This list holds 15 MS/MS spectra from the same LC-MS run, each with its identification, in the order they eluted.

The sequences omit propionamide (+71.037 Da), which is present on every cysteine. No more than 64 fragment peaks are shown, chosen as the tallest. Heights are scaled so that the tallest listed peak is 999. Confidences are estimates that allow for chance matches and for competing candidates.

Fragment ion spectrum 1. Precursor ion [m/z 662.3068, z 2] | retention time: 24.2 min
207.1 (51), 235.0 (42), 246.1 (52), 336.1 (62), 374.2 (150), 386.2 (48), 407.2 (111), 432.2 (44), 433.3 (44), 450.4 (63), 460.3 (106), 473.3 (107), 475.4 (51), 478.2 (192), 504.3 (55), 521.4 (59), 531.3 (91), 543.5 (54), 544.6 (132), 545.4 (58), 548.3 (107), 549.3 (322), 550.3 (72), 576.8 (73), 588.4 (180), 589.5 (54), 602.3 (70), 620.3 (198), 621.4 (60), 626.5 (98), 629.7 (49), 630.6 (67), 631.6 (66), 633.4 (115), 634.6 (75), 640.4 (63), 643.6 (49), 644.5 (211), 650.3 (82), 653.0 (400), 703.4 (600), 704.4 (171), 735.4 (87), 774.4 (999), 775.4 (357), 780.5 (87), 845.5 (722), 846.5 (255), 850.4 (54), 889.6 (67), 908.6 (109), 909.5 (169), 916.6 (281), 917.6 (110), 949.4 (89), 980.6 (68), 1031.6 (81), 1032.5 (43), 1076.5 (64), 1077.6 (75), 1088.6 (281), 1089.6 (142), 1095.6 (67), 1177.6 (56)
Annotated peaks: 475.4 -> y4, 548.3 -> y10^2+, 633.4 -> y6, 653.0 -> p-H2O^2+, 780.5 -> y7, 909.5 -> y8, 980.6 -> y9, 1076.5 -> b10, 1077.6 -> y10-H2O, 1095.6 -> y10, 1177.6 -> b11
Top hit: DLDAEM(+15.99)GTQVTK
Match probability: 90%
Alternative assignments: AYGDAAADDVQAR with an M+1 precursor (prob. 5%)
Another sequence also explains some of the peaks.
Elemental formula: C53H90N14O23S
Residues whose order the peaks leave open: D1-L2, G7-T8, Q9-V10

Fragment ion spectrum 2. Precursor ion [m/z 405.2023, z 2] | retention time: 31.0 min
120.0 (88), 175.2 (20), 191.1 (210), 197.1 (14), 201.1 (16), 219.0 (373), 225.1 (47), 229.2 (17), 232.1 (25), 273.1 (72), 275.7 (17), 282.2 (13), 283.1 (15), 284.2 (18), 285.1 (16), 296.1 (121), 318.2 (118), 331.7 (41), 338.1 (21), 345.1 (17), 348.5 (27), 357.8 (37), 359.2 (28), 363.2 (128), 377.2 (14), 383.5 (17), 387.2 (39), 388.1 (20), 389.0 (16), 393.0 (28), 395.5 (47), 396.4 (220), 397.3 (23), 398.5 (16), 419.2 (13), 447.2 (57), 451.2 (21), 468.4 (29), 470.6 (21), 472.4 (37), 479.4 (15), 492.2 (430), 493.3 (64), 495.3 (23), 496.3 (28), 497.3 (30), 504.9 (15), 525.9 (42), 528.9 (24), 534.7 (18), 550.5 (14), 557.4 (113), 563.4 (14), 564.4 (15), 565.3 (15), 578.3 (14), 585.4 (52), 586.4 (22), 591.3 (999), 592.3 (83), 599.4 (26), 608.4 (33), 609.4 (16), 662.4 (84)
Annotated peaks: 191.1 -> a2, 219.0 -> b2, 232.1 -> y2, 296.1 -> y5^2+, 318.2 -> b3, 331.7 -> y6^2+, 363.2 -> y3, 396.4 -> p-H2O^2+, 447.2 -> b4, 492.2 -> y4, 493.3 -> y4 iso1, 591.3 -> y5, 592.3 -> y5 iso1, 662.4 -> y6
Top hit: FAVEMGR
Match probability: 99%
Alternative assignments: none in contention
Elemental formula: C35H56N10O10S
Residues whose order the peaks leave open: G6-R7

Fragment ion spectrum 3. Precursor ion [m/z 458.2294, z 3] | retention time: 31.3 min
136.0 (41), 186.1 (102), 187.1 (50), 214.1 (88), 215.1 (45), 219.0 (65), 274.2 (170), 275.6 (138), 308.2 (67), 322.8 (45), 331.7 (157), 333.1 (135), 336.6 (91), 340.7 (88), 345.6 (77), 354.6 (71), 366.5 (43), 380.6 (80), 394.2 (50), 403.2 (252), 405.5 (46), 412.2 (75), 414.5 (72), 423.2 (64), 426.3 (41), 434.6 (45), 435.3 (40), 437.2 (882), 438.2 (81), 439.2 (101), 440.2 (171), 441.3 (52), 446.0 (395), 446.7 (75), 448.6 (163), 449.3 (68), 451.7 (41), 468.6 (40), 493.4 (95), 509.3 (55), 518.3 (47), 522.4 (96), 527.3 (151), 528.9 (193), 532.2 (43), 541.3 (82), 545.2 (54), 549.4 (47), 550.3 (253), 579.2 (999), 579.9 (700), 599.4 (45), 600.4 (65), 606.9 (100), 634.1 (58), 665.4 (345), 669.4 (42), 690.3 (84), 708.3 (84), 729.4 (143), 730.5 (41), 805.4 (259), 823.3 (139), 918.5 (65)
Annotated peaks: 136.0 -> imm. Y, 274.2 -> y2, 275.6 -> y4^2+, 333.1 -> y5^2+, 354.6 -> b6^2+, 403.2 -> b7-H2O^2+, 412.2 -> b7^2+, 437.2 -> y3, 438.2 -> y3 iso1, 468.6 -> b8^2+, 527.3 -> b5-H2O, 541.3 -> b9-H2O^2+, 545.2 -> b5, 550.3 -> y4, 665.4 -> y5, 690.3 -> b6-H2O, 708.3 -> b6, 805.4 -> b7-H2O, 823.3 -> b7
Top hit: EKGETYDIYVR
Match probability: 99%
Alternative assignments: none in contention
Elemental formula: C61H93N15O21
Residues whose order the peaks leave open: E1-T5, V10-R11

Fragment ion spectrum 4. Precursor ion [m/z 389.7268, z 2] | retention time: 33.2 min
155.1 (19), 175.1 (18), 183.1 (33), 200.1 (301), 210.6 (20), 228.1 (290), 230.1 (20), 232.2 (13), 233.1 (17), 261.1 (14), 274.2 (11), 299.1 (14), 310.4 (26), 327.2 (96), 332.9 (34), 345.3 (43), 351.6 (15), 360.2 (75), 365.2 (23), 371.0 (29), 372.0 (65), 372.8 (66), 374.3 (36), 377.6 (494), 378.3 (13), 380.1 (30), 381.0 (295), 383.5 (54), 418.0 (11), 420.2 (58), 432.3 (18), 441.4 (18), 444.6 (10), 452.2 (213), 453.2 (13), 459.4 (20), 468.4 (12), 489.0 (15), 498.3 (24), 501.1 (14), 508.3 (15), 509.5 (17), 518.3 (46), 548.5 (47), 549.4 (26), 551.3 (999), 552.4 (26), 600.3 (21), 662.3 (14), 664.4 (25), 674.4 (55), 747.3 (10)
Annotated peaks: 200.1 -> a2, 228.1 -> b2, 327.2 -> b3, 332.9 -> y6^2+, 365.2 -> y3, 381.0 -> p-H2O^2+, 452.2 -> y4, 453.2 -> y4 iso1, 551.3 -> y5, 552.4 -> y5 iso1, 664.4 -> y6
Top hit: NLVSAFK
Match probability: 90%
Alternative assignments: none in contention
Elemental formula: C36H59N9O10
Residues whose order the peaks leave open: A5-K7

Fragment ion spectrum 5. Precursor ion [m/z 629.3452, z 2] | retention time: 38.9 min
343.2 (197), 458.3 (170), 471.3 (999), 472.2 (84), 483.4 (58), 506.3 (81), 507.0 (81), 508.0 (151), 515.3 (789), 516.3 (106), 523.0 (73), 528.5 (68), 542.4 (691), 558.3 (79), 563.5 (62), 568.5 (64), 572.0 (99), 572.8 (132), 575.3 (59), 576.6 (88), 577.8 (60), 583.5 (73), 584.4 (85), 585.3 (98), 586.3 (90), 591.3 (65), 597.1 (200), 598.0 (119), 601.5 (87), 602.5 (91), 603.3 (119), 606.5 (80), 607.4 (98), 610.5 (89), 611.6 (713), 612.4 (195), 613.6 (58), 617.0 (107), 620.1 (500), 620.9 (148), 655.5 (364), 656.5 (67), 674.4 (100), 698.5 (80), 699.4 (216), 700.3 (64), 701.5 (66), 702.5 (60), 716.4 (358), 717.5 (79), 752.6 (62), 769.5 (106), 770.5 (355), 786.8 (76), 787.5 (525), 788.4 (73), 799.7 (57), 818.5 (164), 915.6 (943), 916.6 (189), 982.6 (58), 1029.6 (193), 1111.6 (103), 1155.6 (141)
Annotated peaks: 343.2 -> b3, 458.3 -> y8^2+, 471.3 -> y4, 472.2 -> y4 iso1, 515.3 -> y9^2+, 542.4 -> y5, 572.8 -> y10^2+, 575.3 -> a5, 585.3 -> b5-H2O, 603.3 -> b5, 620.1 -> p-H2O^2+, 655.5 -> y6, 656.5 -> y6 iso1, 699.4 -> b6-NH3, 700.3 -> b6-NH3 iso1, 716.4 -> b6, 717.5 -> b6 iso1, 769.5 -> b7-H2O, 787.5 -> b7, 788.4 -> b7 iso1, 818.5 -> y7, 915.6 -> y8, 916.6 -> y8 iso1, 1029.6 -> y9, 1111.6 -> b10
Top hit: LDNPYLAPQVK
Match probability: 99%
Alternative assignments: none in contention
Elemental formula: C58H92N14O17
Residues whose order the peaks leave open: P8-V10

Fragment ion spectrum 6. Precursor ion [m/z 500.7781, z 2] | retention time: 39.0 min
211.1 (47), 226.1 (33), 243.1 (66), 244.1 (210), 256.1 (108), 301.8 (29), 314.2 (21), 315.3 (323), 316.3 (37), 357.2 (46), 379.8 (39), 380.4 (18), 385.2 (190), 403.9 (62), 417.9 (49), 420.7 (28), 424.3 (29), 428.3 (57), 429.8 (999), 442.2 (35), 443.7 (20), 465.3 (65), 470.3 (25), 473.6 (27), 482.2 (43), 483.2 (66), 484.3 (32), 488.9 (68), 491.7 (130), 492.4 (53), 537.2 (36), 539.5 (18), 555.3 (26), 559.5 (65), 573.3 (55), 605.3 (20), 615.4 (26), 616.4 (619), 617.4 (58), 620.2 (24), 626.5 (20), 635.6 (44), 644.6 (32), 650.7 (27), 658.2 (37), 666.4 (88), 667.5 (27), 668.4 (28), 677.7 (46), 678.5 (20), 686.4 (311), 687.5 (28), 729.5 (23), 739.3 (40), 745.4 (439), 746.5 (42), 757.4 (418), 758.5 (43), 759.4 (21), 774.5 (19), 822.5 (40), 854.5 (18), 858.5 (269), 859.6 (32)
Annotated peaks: 244.1 -> y2, 256.1 -> b3, 315.3 -> y3, 357.2 -> a4, 385.2 -> b4, 424.3 -> b5-H2O, 428.3 -> y4, 429.8 -> y8^2+, 442.2 -> b5, 491.7 -> p-H2O^2+, 555.3 -> b6-H2O, 573.3 -> b6, 616.4 -> y6, 617.4 -> y6 iso1, 668.4 -> b7-H2O, 686.4 -> b7, 687.5 -> b7 iso1, 739.3 -> b8-H2O, 745.4 -> y7, 746.5 -> y7 iso1, 757.4 -> b8, 758.5 -> b8 iso1, 854.5 -> b9, 858.5 -> y8, 859.6 -> y8 iso1
Top hit: AALEGMLAPK
Match probability: 99%
Alternative assignments: none in contention
Elemental formula: C44H77N11O13S
Residues whose order the peaks leave open: none

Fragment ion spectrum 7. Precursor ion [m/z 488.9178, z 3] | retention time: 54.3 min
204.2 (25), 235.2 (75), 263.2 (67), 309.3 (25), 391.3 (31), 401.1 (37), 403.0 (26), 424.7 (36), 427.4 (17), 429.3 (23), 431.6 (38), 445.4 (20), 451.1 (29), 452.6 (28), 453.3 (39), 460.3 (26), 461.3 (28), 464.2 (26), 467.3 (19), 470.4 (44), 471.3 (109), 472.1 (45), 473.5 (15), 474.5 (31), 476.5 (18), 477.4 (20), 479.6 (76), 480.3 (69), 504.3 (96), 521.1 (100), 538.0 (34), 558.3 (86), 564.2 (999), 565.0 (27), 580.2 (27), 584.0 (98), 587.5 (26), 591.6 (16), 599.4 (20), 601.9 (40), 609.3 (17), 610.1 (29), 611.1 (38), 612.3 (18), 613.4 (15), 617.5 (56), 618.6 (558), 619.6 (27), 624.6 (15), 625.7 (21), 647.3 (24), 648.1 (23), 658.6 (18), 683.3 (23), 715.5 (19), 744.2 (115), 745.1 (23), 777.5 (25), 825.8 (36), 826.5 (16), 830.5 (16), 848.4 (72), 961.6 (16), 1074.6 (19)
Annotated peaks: 263.2 -> y2, 309.3 -> y5^2+, 391.3 -> y3, 424.7 -> b9^2+, 504.3 -> y4, 538.0 -> b11^2+, 599.4 -> y5-H2O, 601.9 -> b12^2+, 617.5 -> y5, 848.4 -> b9, 1074.6 -> b11
Top hit: MVSSADEGAILKPF
Match probability: 90%
Alternative assignments: none in contention
Elemental formula: C65H105N15O21S
Residues whose order the peaks leave open: M1-A9, P13-F14

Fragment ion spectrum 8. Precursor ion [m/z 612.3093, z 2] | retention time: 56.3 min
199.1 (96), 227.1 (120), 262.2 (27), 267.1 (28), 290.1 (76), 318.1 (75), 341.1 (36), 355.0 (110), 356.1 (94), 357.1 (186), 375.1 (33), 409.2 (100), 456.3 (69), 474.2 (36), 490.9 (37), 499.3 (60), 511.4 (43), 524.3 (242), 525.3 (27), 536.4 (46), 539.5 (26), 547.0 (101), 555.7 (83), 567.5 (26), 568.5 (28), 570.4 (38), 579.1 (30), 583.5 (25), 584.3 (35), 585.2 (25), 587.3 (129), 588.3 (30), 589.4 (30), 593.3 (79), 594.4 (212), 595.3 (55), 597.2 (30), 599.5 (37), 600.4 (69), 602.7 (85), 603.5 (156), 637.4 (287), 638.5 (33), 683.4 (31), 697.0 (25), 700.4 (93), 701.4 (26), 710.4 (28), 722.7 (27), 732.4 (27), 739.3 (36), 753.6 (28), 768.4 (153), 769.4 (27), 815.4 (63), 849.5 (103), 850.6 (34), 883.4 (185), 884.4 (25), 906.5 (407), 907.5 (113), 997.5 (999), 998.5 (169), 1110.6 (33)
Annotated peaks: 199.1 -> a2, 227.1 -> b2, 262.2 -> y2, 341.1 -> b3, 409.2 -> y3, 456.3 -> b4, 499.3 -> y8^2+, 524.3 -> y4, 525.3 -> y4 iso1, 547.0 -> y9-H2O^2+, 555.7 -> y9^2+, 570.4 -> b5-NH3, 587.3 -> b5, 588.3 -> b5 iso1, 603.5 -> p-H2O^2+, 637.4 -> y5, 638.5 -> y5 iso1, 683.4 -> b6-NH3, 700.4 -> b6, 701.4 -> b6 iso1, 768.4 -> y6, 769.4 -> y6 iso1, 815.4 -> b7, 883.4 -> y7, 884.4 -> y7 iso1, 997.5 -> y8, 998.5 -> y8 iso1, 1110.6 -> y9
Top hit: IINDMLDFSR
Match probability: 99%
Alternative assignments: none in contention
Elemental formula: C53H86N14O17S
Residues whose order the peaks leave open: S9-R10

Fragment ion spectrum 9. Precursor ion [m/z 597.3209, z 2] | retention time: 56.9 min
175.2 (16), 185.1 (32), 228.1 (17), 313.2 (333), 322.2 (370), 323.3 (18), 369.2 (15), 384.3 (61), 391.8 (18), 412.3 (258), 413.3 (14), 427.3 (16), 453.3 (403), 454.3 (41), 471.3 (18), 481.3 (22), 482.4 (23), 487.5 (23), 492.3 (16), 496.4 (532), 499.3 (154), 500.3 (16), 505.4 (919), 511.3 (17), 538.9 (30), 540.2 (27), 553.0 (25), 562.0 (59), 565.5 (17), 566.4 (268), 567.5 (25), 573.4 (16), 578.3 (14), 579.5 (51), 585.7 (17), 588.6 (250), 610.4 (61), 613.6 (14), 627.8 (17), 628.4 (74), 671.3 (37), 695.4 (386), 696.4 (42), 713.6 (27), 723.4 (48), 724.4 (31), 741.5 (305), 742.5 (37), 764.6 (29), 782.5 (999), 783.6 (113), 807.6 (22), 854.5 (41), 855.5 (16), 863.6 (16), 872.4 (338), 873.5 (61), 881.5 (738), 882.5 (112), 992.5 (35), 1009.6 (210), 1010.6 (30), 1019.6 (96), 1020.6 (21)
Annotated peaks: 175.2 -> y1, 185.1 -> b2, 313.2 -> b3, 322.2 -> y2, 384.3 -> a4, 412.3 -> b4, 413.3 -> b4 iso1, 453.3 -> y3, 454.3 -> y3 iso1, 481.3 -> b5-H2O, 482.4 -> b5-NH3, 499.3 -> b5, 500.3 -> b5 iso1, 505.4 -> y8^2+, 562.0 -> y9^2+, 566.4 -> y4, 567.5 -> y4 iso1, 588.6 -> p-H2O^2+, 610.4 -> b6-H2O, 628.4 -> b6, 695.4 -> y5, 696.4 -> y5 iso1, 713.6 -> a7, 723.4 -> b7-H2O, 741.5 -> b7, 742.5 -> b7 iso1, 782.5 -> y6, 783.6 -> y6 iso1, 854.5 -> b8-H2O, 872.4 -> b8, 873.5 -> b8 iso1, 881.5 -> y7, 882.5 -> y7 iso1, 992.5 -> y8-NH3, 1009.6 -> y8, 1010.6 -> y8 iso1, 1019.6 -> b9, 1020.6 -> b9 iso1
Top hit: ALQVSELMFR
Match probability: 99%
Alternative assignments: none in contention
Elemental formula: C53H88N14O15S
Residues whose order the peaks leave open: none

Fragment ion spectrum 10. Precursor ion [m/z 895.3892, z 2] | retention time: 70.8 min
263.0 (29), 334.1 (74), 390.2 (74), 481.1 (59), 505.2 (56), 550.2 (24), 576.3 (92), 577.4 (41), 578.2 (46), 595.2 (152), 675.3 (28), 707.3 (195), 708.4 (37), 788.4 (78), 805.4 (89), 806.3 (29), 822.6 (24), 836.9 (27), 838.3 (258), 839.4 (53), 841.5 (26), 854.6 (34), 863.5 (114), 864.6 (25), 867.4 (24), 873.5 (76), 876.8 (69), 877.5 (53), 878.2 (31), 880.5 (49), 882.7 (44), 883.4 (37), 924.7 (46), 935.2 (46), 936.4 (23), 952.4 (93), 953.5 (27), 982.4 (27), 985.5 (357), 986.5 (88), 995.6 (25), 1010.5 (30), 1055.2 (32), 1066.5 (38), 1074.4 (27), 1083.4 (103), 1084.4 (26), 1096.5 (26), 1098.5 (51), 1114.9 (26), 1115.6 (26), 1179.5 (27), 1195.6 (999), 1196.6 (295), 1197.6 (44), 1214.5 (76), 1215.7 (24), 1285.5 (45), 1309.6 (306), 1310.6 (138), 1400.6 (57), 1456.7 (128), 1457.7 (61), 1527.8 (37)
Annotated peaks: 263.0 -> b2, 334.1 -> b3, 390.2 -> y4, 481.1 -> b4, 505.2 -> y5, 576.3 -> y6, 577.4 -> y6 iso1, 578.2 -> b5-NH3, 595.2 -> b5, 675.3 -> b6-NH3, 707.3 -> y7, 708.4 -> y7 iso1, 788.4 -> b7-NH3, 805.4 -> b7, 806.3 -> b7 iso1, 838.3 -> y8, 839.4 -> y8 iso1, 952.4 -> b8, 953.5 -> b8 iso1, 985.5 -> y9, 986.5 -> y9 iso1, 1066.5 -> b9-NH3, 1083.4 -> b9, 1084.4 -> b9 iso1, 1098.5 -> y10, 1195.6 -> y11, 1196.6 -> y11 iso1, 1214.5 -> b10, 1215.7 -> b10 iso1, 1285.5 -> b11, 1309.6 -> y12, 1310.6 -> y12 iso1, 1400.6 -> b12, 1456.7 -> y13, 1457.7 -> y13 iso1, 1527.8 -> y14
Top hit: M(+15.99)DAFNPIFMMADSGAR
Match probability: 99%
Alternative assignments: none in contention
Elemental formula: C76H116N20O24S3
Residues whose order the peaks leave open: M1-D2, S13-R16

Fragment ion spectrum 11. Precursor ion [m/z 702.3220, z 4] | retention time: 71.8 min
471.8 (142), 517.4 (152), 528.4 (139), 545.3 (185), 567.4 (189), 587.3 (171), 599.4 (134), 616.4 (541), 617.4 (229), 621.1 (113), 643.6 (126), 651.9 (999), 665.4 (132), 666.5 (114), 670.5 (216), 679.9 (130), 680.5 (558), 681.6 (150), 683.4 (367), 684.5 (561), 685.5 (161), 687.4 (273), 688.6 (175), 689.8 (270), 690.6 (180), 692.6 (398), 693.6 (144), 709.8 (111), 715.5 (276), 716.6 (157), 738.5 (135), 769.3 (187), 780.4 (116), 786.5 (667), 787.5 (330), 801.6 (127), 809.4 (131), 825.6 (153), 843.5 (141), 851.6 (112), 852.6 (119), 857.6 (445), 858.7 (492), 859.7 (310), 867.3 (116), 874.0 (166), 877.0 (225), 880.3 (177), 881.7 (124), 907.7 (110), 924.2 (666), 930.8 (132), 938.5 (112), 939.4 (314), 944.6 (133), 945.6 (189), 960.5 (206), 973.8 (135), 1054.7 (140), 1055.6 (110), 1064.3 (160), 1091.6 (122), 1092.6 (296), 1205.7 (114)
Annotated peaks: 567.4 -> y5, 680.5 -> y6, 681.6 -> y6 iso1, 692.6 -> y12^2+, 809.4 -> y14^2+, 867.3 -> y15^2+, 877.0 -> b16^2+, 907.7 -> y8, 924.2 -> y16^2+, 960.5 -> b9, 973.8 -> y17^2+, 1054.7 -> y9, 1055.6 -> y9 iso1, 1064.3 -> b19^2+
Top hit: VSNQDDTTVNDM(+15.99)SEEAFNIIYASVK
Match probability: 90%
Alternative assignments: none in contention
Elemental formula: C118H184N30O47S
Residues whose order the peaks leave open: V1-T8, M12-S13, E14-A16, N18-I19, Y21-K25

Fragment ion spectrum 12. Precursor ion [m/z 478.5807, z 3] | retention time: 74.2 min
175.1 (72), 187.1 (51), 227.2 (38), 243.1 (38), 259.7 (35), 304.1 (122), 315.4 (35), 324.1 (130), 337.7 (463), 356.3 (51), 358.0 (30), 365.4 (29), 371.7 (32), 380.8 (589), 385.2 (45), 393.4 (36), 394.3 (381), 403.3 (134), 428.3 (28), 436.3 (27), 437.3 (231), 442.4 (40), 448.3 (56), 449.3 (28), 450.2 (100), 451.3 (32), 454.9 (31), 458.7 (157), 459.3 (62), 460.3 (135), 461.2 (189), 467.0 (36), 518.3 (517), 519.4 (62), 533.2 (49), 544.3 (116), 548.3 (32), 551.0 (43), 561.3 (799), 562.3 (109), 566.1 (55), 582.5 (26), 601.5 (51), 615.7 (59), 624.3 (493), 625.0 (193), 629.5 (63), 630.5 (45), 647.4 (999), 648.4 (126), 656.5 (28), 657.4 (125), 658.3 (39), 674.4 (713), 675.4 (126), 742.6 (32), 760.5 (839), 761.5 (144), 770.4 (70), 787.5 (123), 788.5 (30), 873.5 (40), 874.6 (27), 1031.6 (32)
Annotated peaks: 175.1 -> y1, 187.1 -> b2, 259.7 -> y4^2+, 304.1 -> y2, 324.1 -> y5^2+, 337.7 -> b6^2+, 380.8 -> y6^2+, 394.3 -> b7^2+, 403.3 -> y3, 437.3 -> y7^2+, 448.3 -> b4, 458.7 -> b8^2+, 518.3 -> y4, 519.4 -> y4 iso1, 544.3 -> b5-NH3, 551.0 -> y9^2+, 561.3 -> b5, 562.3 -> b5 iso1, 624.3 -> y10^2+, 647.4 -> y5, 648.4 -> y5 iso1, 657.4 -> b6-NH3, 658.3 -> b6-NH3 iso1, 674.4 -> b6, 675.4 -> b6 iso1, 760.5 -> y6, 761.5 -> y6 iso1, 787.5 -> b7, 788.5 -> b7 iso1, 873.5 -> y7, 874.6 -> y7 iso1, 1031.6 -> b9
Top hit: DAFNILIEDVER
Match probability: 99%
Alternative assignments: none in contention
Elemental formula: C63H100N16O22
Residues whose order the peaks leave open: D1-A2

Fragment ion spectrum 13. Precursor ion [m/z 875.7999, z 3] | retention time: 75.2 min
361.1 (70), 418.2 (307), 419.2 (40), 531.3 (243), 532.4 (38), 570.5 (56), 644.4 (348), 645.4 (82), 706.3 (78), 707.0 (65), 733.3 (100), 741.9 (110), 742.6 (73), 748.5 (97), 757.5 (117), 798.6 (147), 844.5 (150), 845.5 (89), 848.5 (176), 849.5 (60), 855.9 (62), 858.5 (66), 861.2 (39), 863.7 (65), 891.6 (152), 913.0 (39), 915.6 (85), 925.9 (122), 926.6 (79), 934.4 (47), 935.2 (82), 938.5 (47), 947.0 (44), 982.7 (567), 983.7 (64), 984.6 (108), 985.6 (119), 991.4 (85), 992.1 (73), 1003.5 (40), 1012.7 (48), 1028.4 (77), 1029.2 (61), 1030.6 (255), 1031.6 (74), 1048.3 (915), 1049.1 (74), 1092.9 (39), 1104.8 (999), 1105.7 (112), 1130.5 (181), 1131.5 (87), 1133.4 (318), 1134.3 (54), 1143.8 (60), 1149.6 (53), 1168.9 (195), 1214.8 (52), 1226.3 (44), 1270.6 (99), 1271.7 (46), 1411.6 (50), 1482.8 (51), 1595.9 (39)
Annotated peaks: 361.1 -> y3, 418.2 -> y4, 419.2 -> y4 iso1, 531.3 -> y5, 532.4 -> y5 iso1, 570.5 -> b5, 644.4 -> y6, 645.4 -> y6 iso1, 706.3 -> b13^2+, 733.3 -> b6, 741.9 -> b14^2+, 748.5 -> y15^2+, 757.5 -> y7, 798.6 -> b15^2+, 844.5 -> y8, 845.5 -> y8 iso1, 848.5 -> b7, 849.5 -> b7 iso1, 855.9 -> b16^2+, 891.6 -> b17^2+, 915.6 -> y9, 935.2 -> b18^2+, 947.0 -> y19^2+, 982.7 -> b19-H2O^2+, 991.4 -> b19^2+, 1028.4 -> y20^2+, 1030.6 -> y10, 1031.6 -> y10 iso1, 1048.3 -> b20^2+, 1092.9 -> y21^2+, 1104.8 -> b21^2+, 1130.5 -> b10, 1131.5 -> b10 iso1, 1133.4 -> b22^2+, 1143.8 -> y11, 1149.6 -> y22^2+, 1168.9 -> b23^2+, 1214.8 -> y12, 1226.3 -> b24^2+, 1411.6 -> b13, 1482.8 -> b14, 1595.9 -> b15
Top hit: TQVLQYDPANPLAAIDASLIIGADR
Match probability: 99%
Alternative assignments: none in contention
Elemental formula: C116H189N31O38
Residues whose order the peaks leave open: T1-V3, P8-N10, P11-A13

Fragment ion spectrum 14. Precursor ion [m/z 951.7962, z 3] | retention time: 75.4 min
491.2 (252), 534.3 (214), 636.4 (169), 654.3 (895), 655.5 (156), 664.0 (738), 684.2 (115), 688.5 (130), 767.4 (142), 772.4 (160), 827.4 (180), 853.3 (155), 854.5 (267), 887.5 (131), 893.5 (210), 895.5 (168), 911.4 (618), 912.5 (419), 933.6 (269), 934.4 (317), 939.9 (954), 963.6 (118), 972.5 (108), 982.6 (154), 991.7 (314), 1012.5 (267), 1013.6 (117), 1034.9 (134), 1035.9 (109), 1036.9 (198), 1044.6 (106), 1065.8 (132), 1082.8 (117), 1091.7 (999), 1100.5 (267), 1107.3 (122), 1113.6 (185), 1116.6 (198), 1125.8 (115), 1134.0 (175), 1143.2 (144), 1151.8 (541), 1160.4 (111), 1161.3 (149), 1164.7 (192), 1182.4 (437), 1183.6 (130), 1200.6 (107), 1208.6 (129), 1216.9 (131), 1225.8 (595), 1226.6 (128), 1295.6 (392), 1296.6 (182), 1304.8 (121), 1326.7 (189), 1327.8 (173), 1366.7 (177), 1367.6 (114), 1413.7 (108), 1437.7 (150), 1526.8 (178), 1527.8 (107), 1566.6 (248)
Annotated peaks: 491.2 -> y5, 534.3 -> b5, 654.3 -> y6, 655.5 -> y6 iso1, 767.4 -> y7, 827.4 -> b16^2+ or y17-H2O^2+, 853.3 -> b8, 854.5 -> y8, 911.4 -> y9, 912.5 -> y9 iso1, 972.5 -> b19^2+, 982.6 -> b9, 991.7 -> b20-H2O^2+, 1012.5 -> y10, 1013.6 -> y10 iso1, 1091.7 -> b22-H2O^2+, 1100.5 -> b22^2+, 1113.6 -> y11, 1151.8 -> y23-H2O^2+, 1160.4 -> y23^2+, 1182.4 -> b23^2+, 1200.6 -> y12, 1225.8 -> b24^2+, 1295.6 -> b12 or b26-H2O^2+, 1304.8 -> b26^2+, 1366.7 -> b13, 1367.6 -> b13 iso1, 1437.7 -> b14, 1566.6 -> b15
Top hit: YGEAIATFESLIAAESSTTGSIYSGTAR
Match probability: 99%
Alternative assignments: none in contention
Elemental formula: C124H193N31O46
Residues whose order the peaks leave open: Y1-I5, A6-F8, S10-A13, G25-T26, A27-R28

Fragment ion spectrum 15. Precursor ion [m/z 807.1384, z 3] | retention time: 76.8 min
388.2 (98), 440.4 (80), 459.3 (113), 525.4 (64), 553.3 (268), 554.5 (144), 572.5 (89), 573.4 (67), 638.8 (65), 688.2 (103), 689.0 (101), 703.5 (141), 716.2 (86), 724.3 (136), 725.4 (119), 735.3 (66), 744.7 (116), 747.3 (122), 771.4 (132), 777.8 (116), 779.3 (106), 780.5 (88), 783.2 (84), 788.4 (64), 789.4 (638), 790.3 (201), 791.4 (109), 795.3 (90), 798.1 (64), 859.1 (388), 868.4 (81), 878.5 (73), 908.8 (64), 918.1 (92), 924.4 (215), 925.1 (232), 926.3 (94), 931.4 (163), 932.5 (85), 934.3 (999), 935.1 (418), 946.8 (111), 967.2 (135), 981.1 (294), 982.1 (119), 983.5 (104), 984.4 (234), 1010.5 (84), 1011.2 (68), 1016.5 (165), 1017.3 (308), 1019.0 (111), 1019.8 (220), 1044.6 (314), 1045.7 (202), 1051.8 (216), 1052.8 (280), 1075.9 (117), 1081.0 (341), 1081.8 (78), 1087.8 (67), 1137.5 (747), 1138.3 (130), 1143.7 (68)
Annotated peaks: 388.2 -> y4, 459.3 -> y5, 525.4 -> a6, 553.3 -> b6, 572.5 -> y6 or y11^2+, 638.8 -> b13^2+, 703.5 -> y7, 771.4 -> y15^2+, 859.1 -> b17^2+, 878.5 -> b9, 931.4 -> y9, 932.5 -> y9 iso1, 934.3 -> y18^2+, 981.1 -> b19^2+, 983.5 -> y19^2+, 1016.5 -> b20^2+, 1019.0 -> y20^2+, 1044.6 -> y10, 1045.7 -> y10 iso1, 1075.9 -> y21^2+, 1081.0 -> b22^2+, 1137.5 -> b23^2+, 1143.7 -> y11
Top hit: IGVIAVPDIAAQQVLDLMLAAGIK
Match probability: 99%
Alternative assignments: none in contention
Elemental formula: C110H191N27O31S
Residues whose order the peaks leave open: I1-V3, P7-I9, A10-Q13, D16-L17, M18-L19, A21-G22

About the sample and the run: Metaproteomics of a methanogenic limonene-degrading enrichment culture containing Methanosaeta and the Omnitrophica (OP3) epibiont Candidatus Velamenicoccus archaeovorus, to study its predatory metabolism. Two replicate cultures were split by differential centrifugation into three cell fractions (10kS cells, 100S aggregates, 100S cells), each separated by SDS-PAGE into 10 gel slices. Sample details: run type: fraction series; organism: Methanosaeta and Candidatus Velamenicoccus archaeovorus (enrichment culture); material: cells; medium: methanogenic medium with limonene as carbon source; extract: 10 000 S pellet (10kS cells); fraction: gel slice 02. Peptides were produced with trypsin as the protease. Recorded with CID fragmentation (instrument: LTQ Orbitrap Velos). Expect fragment mass errors of up to 0.5 m/z.